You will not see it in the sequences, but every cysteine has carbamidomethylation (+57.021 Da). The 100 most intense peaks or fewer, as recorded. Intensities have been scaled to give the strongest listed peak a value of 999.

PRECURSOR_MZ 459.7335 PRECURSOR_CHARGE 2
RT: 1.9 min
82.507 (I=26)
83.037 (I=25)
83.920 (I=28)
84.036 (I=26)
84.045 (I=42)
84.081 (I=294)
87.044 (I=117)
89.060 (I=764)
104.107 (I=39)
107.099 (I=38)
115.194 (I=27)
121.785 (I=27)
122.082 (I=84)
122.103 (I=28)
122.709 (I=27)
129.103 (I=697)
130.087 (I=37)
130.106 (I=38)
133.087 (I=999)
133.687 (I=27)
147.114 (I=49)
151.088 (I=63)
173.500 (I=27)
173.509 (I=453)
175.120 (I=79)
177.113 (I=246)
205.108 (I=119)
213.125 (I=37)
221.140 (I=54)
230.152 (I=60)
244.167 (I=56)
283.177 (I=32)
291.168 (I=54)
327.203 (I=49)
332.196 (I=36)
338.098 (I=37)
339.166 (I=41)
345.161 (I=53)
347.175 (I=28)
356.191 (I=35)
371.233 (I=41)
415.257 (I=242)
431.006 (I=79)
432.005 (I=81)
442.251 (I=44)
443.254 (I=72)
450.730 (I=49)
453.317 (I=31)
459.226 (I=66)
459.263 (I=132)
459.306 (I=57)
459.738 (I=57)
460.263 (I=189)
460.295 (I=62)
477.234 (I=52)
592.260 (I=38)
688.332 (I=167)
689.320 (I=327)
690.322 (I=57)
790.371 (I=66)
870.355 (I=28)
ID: KTPN(+0.98)GEGSK (confidence 90%)
Modifications: deamidation on N4
Molecular formula: C37H63N11O16
Mass error: +7.6 ppm
Share of listed intensity explained: 29%
Bond coverage: 6 of 8
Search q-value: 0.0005
Protein match: Small ribosomal subunit protein uS10 (RPS20, P38701)
Species: Saccharomyces cerevisiae
Precursor neutral mass: 917.452 Da
Ions assigned: 129.103 (y1-H2O), 689.320 (y7), 84.081 (imm. K-NH3), 790.371 (y8), 230.152 (b2), 690.322 (y7 iso1), 291.168 (y3), 345.161 (y7^2), 477.234 (y5), 450.730 (p-H2O^2), 327.203 (b3), 147.114 (y1), 84.045 (imm. E-H2O), 130.106 (y1-H2O iso1), 592.260 (y6), 130.087 (y1-NH3), 213.125 (b2-NH3)

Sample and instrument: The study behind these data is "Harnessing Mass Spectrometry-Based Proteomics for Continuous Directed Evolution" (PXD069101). The analysed material came from Saccharomyces cerevisiae. The sample: method: nano C18 LC, Orbitrap Fusion DDA, label-free. The protein sample was treated with trypsin for digestion. The method of fragmentation was HCD.